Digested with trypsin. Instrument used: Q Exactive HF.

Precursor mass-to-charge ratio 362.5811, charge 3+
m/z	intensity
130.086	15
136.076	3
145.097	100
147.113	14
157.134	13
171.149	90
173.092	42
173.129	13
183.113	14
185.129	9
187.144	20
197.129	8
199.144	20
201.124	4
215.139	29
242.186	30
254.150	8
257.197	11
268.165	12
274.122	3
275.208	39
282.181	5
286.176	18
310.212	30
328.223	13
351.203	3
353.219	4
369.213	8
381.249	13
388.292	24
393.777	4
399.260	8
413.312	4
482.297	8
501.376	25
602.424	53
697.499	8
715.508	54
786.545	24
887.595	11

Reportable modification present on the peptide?
No modifications to list.

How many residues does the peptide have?
The peptide has 10 residues.

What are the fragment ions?
y1 147.113, y2 275.208, y3 388.292, y4 501.376, y5 602.424, y6 715.508, y7 786.545, y7^2 393.777, y8 887.595, b2 199.144, y1-17 130.086, y2-18 257.197, y6-18 697.499, b3-18 282.181, b4-18 353.219, a2 171.149, internal TA-28 145.097, internal AL-28 157.134, internal TA 173.092, internal VT-28 173.129, internal VT-18 183.113, internal AL 185.129, internal LT-28 187.144, internal LT-18 197.129, internal VT 201.124, internal LT 215.139, internal LK 242.186, internal TAL-18 268.165, internal TAL 286.176, internal LTL-18 310.212, internal LTL 328.223, internal ALTL 399.260

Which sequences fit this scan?
VVTALTLLKK
Confidence: near certain

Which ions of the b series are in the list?
b2.

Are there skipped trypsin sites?
After K9; 1 in total.

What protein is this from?
Proteasome subunit beta (KK1_006083, A0A151U2K3), residues 114 to 123.